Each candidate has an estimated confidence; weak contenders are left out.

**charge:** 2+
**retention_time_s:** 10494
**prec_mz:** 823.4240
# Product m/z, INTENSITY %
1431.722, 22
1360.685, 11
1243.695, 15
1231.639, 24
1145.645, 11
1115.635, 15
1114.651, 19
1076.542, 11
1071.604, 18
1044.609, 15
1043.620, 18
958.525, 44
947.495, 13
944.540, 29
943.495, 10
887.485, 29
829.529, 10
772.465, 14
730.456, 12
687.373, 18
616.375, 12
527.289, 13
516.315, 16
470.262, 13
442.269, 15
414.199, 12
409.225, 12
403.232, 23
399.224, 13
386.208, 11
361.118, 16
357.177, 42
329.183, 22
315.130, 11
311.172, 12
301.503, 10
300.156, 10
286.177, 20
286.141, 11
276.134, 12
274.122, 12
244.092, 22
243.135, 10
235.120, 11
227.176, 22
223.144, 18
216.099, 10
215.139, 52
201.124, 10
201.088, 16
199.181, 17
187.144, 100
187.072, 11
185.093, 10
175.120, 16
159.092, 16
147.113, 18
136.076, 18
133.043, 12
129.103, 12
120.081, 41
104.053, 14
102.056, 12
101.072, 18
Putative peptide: TIAEC(cam)LADE(me)LINAAK
Match probability: 80%
Not ruled out: TIAEC(cam)LAD(me)ELINAAK (prob. 5%)
The fragments leave the site open.
Precursor neutral mass: 1644.833 Da
Peak assignments, taking the likeliest candidate: 147.113 y1, 403.232 y4, 516.315 y5, 772.465 y7, 887.485 y8, 958.525 y9, 1071.604 y10, 1231.639 y11, 1360.685 y12, 1431.722 y13, 215.139 b2, 286.177 b3, 129.103 y1-H2O, 201.124 y2-NH3, 386.208 y4-NH3, 187.144 a2, 300.156 int(LAD), 361.118 int(AEC(cam)), 102.056 E immonium, 133.043 C(cam) immonium

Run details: Sample conditions: organism: Gallus gallus; fraction: high-pH fraction 7. Proteins were proteolysed with trypsin. Instrument and fragmentation method: Q Exactive, HCD.